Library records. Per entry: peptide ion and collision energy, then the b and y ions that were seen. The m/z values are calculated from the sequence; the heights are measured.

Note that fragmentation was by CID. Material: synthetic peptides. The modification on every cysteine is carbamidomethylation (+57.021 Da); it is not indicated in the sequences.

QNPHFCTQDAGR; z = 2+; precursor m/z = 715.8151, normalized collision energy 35
> 232.140, 67 (y2)
> 243.109, 554 (b2)
> 303.178, 2881 (y3)
> 324.159, 1010 (y6 2+)
> 340.162, 376 (b3)
> 404.174, 359 (y7 2+)
> 418.204, 430 (y4)
> 443.187, 455 (b7 2+)
> 477.220, 445 (b4)
> 477.709, 95 (y8 2+)
> 546.238, 1395 (y9 2+)
> 546.263, 1395 (y5)
> 594.764, 10000 (y10 2+)
> 600.249, 1172 (b10 2+)
> 624.289, 1368 (b5)
> 647.311, 1321 (y6)
> 784.320, 266 (b6)
> 807.341, 3840 (y7)
> 885.367, 184 (b7)
> 954.410, 3091 (y8)
> 1013.426, 395 (b8)
> 1091.469, 1088 (y9)
> 1128.453, 1471 (b9)
> 1188.521, 3630 (y10)

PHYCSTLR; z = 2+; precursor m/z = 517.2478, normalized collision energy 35
> 175.119, 378 (y1)
> 235.119, 6187 (b2)
> 279.610, 66 (b4 2+)
> 288.203, 165 (y2)
> 323.126, 56 (b5 2+)
> 373.650, 80 (b6 2+)
> 389.251, 562 (y3)
> 398.182, 671 (b3)
> 400.192, 190 (y6 2+)
> 430.192, 177 (b7 2+)
> 468.721, 9175 (y7 2+)
> 476.283, 1046 (y4)
> 558.213, 524 (b4)
> 636.313, 2983 (y5)
> 645.245, 263 (b5)
> 746.293, 208 (b6)
> 799.377, 10000 (y6)
> 859.377, 468 (b7)
> 936.436, 596 (y7)

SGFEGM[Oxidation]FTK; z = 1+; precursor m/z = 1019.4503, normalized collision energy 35
> 292.129, 99 (b3)
> 395.229, 3135 (y3)
> 421.172, 767 (b4)
> 478.193, 2004 (b5)
> 542.264, 638 (y4)
> 599.286, 10000 (y5)
> 625.229, 1113 (b6)
> 728.328, 2365 (y6)
> 772.297, 2949 (b7)
> 873.345, 3147 (b8)
> 875.397, 2401 (y7)
> 932.418, 559 (y8)

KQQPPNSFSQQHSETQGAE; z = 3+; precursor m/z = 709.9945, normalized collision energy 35
> 219.098, 145 (y2)
> 257.161, 38 (b2)
> 276.119, 569 (y3)
> 290.166, 14 (b5 2+)
> 347.188, 48 (b6 2+)
> 385.219, 262 (b3)
> 404.178, 303 (y4)
> 464.238, 89 (b8 2+)
> 482.272, 172 (b4)
> 493.712, 29 (y9 2+)
> 505.225, 499 (y5)
> 507.754, 152 (b9 2+)
> 557.742, 100 (y10 2+)
> 571.783, 344 (b10 2+)
> 634.268, 80 (y6)
> 693.368, 1791 (b6)
> 718.308, 90 (y13 2+)
> 721.300, 54 (y7)
> 747.858, 152 (b13 2+)
> 775.329, 66 (y14 2+)
> 780.400, 99 (b7)
> 812.379, 1921 (b14 2+)
> 823.856, 44 (y15 2+)
> 858.359, 107 (y8)
> 862.903, 1810 (b15 2+)
> 872.382, 986 (y16 2+)
> 926.932, 6729 (b16 2+)
> 936.411, 272 (y17 2+)
> 955.443, 3838 (b17 2+)
> 986.417, 113 (y9)
> 990.962, 10000 (b18 2+)
> 1000.441, 622 (y18 2+)
> 1014.500, 127 (b9)
> 1114.476, 57 (y10)
> 1142.559, 92 (b10)
> 1201.508, 101 (y11)
> 1270.617, 25 (b11)

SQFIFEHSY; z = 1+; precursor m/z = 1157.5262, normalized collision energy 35
> 363.166, 510 (b3)
> 406.172, 2229 (y3)
> 476.250, 288 (b4)
> 535.215, 883 (y4)
> 623.319, 378 (b5)
> 682.283, 2915 (y5)
> 752.361, 1316 (b6)
> 795.367, 1102 (y6)
> 889.420, 8467 (b7)
> 942.436, 2036 (y7)
> 976.452, 10000 (b8)
> 1070.494, 42 (y8)

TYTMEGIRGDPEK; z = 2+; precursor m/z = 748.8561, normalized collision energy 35
> 265.118, 159 (b2)
> 276.155, 209 (y2)
> 351.182, 8 (y6 2+)
> 366.166, 122 (b3)
> 373.208, 4902 (y3)
> 436.235, 47 (y8 2+)
> 476.731, 52 (b8 2+)
> 488.235, 127 (y4)
> 497.206, 24 (b4)
> 500.757, 41 (y9 2+)
> 505.242, 40 (b9 2+)
> 545.257, 430 (y5)
> 562.756, 103 (b10 2+)
> 566.277, 123 (y10 2+)
> 611.282, 56 (b11 2+)
> 616.801, 1451 (y11 2+)
> 626.249, 399 (b5)
> 675.803, 169 (b12 2+)
> 683.271, 122 (b6)
> 698.332, 320 (y12 2+)
> 701.358, 326 (y6)
> 814.442, 88 (y7)
> 871.463, 1083 (y8)
> 952.456, 361 (b8)
> 1000.506, 471 (y9)
> 1009.477, 58 (b9)
> 1124.504, 10000 (b10)
> 1131.546, 327 (y10)
> 1221.557, 36 (b11)
> 1232.594, 535 (y11)
> 1350.599, 623 (b12)

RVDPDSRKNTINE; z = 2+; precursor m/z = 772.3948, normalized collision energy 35
> 256.177, 121 (b2)
> 262.103, 18 (y2)
> 371.204, 7378 (b3)
> 375.187, 17 (y3)
> 468.257, 70 (b4)
> 477.759, 238 (b8 2+)
> 534.781, 136 (b9 2+)
> 583.283, 3787 (b5)
> 585.305, 206 (b10 2+)
> 587.297, 184 (y10 2+)
> 590.278, 79 (y5)
> 641.847, 205 (b11 2+)
> 670.315, 117 (b6)
> 694.344, 117 (y12 2+)
> 698.868, 1146 (b12 2+)
> 718.373, 358 (y6)
> 826.417, 159 (b7)
> 874.474, 160 (y7)
> 961.506, 5674 (y8)
> 1173.586, 10000 (y10)
> 1288.613, 45 (y11)
> 1387.681, 50 (y12)

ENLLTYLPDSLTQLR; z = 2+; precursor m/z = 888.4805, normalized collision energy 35
> 288.203, 56 (y2)
> 357.177, 288 (b3)
> 416.262, 104 (y3)
> 465.256, 4 (y8 2+)
> 470.261, 217 (b4)
> 517.309, 316 (y4)
> 571.309, 231 (b5)
> 603.330, 220 (y10 2+)
> 630.393, 132 (y5)
> 653.854, 29 (y11 2+)
> 710.396, 75 (y12 2+)
> 717.425, 973 (y6)
> 734.372, 657 (b6)
> 766.938, 130 (y13 2+)
> 823.959, 6 (y14 2+)
> 832.452, 123 (y7)
> 847.456, 1797 (b7)
> 929.505, 10000 (y8)
> 944.509, 29 (b8)
> 1042.589, 3220 (y9)
> 1059.536, 52 (b9)
> 1146.568, 50 (b10)
> 1205.652, 1774 (y10)
> 1259.652, 114 (b11)
> 1306.700, 1726 (y11)
> 1360.699, 86 (b12)
> 1419.784, 273 (y12)
> 1488.758, 86 (b13)
> 1532.868, 27 (y13)
> 1601.842, 112 (b14)

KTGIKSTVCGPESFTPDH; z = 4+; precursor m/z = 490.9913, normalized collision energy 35
> 144.089, 5 (b3 2+)
> 156.077, 577 (y1)
> 176.788, 15 (b5 3+)
> 184.582, 292 (y3 2+)
> 230.150, 123 (b2)
> 235.106, 952 (y4 2+)
> 264.679, 141 (b5 2+)
> 271.104, 182 (y2)
> 272.504, 65 (b8 3+)
> 287.171, 17 (b3)
> 308.640, 1108 (y5 2+)
> 325.848, 66 (b9 3+)
> 352.156, 1282 (y6 2+)
> 358.719, 164 (b7 2+)
> 368.156, 5376 (y3)
> 377.206, 380 (b11 3+)
> 400.255, 461 (b4)
> 408.253, 921 (b8 2+)
> 416.677, 174 (y7 2+)
> 420.220, 4231 (b12 3+)
> 449.231, 2703 (b13 3+)
> 465.204, 310 (y8 2+)
> 469.204, 6411 (y4)
> 498.254, 1354 (b14 3+)
> 516.779, 4534 (b10 2+)
> 521.237, 25 (y14 3+)
> 528.350, 297 (b5)
> 531.936, 10000 (b15 3+)
> 565.305, 1647 (b11 2+)
> 573.730, 256 (y10 2+)
> 602.629, 668 (b17 3+)
> 611.621, 862 (y17 3+)
> 615.382, 23 (b6)
> 616.273, 1038 (y5)
> 629.827, 5083 (b12 2+)
> 673.343, 7339 (b13 2+)
> 673.788, 7339 (y12 2+)
> 703.305, 1227 (y6)
> 716.430, 65 (b7)
> 717.304, 17 (y13 2+)
> 746.877, 3943 (b14 2+)
> 781.351, 25 (y14 2+)
> 797.401, 692 (b15 2+)
> 815.499, 193 (b8)
> 832.347, 8 (y7)
> 845.927, 10 (b16 2+)
> 975.529, 18 (b9)
> 1032.551, 15 (b10)
> 1129.603, 12 (b11)

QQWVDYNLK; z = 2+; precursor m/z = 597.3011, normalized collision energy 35
> 257.124, 402 (b2)
> 260.197, 262 (y2)
> 326.669, 11 (y5 2+)
> 374.240, 997 (y3)
> 376.203, 23 (y6 2+)
> 443.204, 164 (b3)
> 469.243, 2017 (y7 2+)
> 533.272, 173 (y8 2+)
> 537.303, 2534 (y4)
> 542.272, 159 (b4)
> 652.330, 10000 (y5)
> 657.299, 330 (b5)
> 751.398, 2568 (y6)
> 820.362, 43 (b6)
> 934.405, 6 (b7)
> 937.478, 2520 (y7)
> 1047.489, 39 (b8)
> 1065.536, 15 (y8)

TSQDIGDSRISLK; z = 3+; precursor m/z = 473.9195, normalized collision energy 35
> 147.113, 30 (y1)
> 189.087, 911 (b2)
> 260.197, 24 (y2)
> 317.146, 44 (b3)
> 347.229, 61 (y3)
> 352.227, 3403 (y6 2+)
> 409.740, 49 (y7 2+)
> 432.173, 286 (b4)
> 438.251, 1373 (y8 2+)
> 460.313, 74 (y4)
> 480.723, 8 (b9 2+)
> 494.793, 1244 (y9 2+)
> 537.265, 5 (b10 2+)
> 545.257, 209 (b5)
> 552.306, 3013 (y10 2+)
> 580.781, 7 (b11 2+)
> 602.278, 38 (b6)
> 616.336, 10000 (y11 2+)
> 616.414, 10000 (y5)
> 637.323, 88 (b12 2+)
> 659.852, 2417 (y12 2+)
> 703.446, 71 (y6)
> 717.305, 527 (b7)
> 804.337, 12 (b8)
> 818.473, 6 (y7)
> 875.495, 32 (y8)
> 988.579, 10 (y9)
> 1103.605, 2 (y10)

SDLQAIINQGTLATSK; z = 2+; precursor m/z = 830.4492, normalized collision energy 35
> 234.145, 73 (y2)
> 316.150, 243 (b3)
> 335.193, 1471 (y3)
> 403.224, 5 (y8 2+)
> 406.230, 1387 (y4)
> 444.209, 420 (b4)
> 460.246, 3 (y9 2+)
> 515.246, 1909 (b5)
> 519.314, 861 (y5)
> 573.330, 15 (y11 2+)
> 608.848, 26 (y12 2+)
> 620.361, 665 (y6)
> 628.330, 4033 (b6)
> 672.878, 901 (y13 2+)
> 677.383, 2722 (y7)
> 729.420, 843 (y14 2+)
> 741.414, 3352 (b7)
> 786.933, 39 (y15 2+)
> 805.441, 1210 (y8)
> 855.457, 513 (b8)
> 919.484, 7827 (y9)
> 983.516, 1495 (b9)
> 1032.568, 10000 (y10)
> 1040.537, 467 (b10)
> 1141.585, 656 (b11)
> 1145.652, 3464 (y11)
> 1216.690, 2246 (y12)
> 1254.669, 1154 (b12)
> 1325.706, 2175 (b13)
> 1344.748, 135 (y13)
> 1426.754, 818 (b14)
> 1457.832, 7 (y14)
> 1513.786, 202 (b15)

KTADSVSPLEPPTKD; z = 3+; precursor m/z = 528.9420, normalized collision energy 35
> 182.097, 5 (y3 2+)
> 230.624, 216 (y4 2+)
> 252.127, 15 (b5 2+)
> 262.140, 516 (y2)
> 279.150, 4827 (y5 2+)
> 301.661, 154 (b6 2+)
> 343.671, 367 (y6 2+)
> 345.177, 1107 (b7 2+)
> 363.187, 123 (y3)
> 393.703, 509 (b8 2+)
> 416.214, 130 (b4)
> 448.740, 10000 (y8 2+)
> 450.245, 1376 (b9 2+)
> 460.240, 875 (y4)
> 492.256, 3774 (y9 2+)
> 503.246, 240 (b5)
> 514.767, 6621 (b10 2+)
> 557.293, 8901 (y5)
> 563.293, 442 (b11 2+)
> 585.306, 79 (y11 2+)
> 602.314, 2279 (b6)
> 642.820, 53 (y12 2+)
> 662.343, 1488 (b13 2+)
> 678.338, 45 (y13 2+)
> 686.336, 1667 (y6)
> 689.346, 4592 (b7)
> 726.391, 2426 (b14 2+)
> 728.862, 228 (y14 2+)
> 786.399, 28 (b8)
> 799.420, 447 (y7)
> 896.472, 938 (y8)
> 899.483, 810 (b9)
> 983.504, 197 (y9)
> 1028.526, 1718 (b10)
> 1323.679, 5 (b13)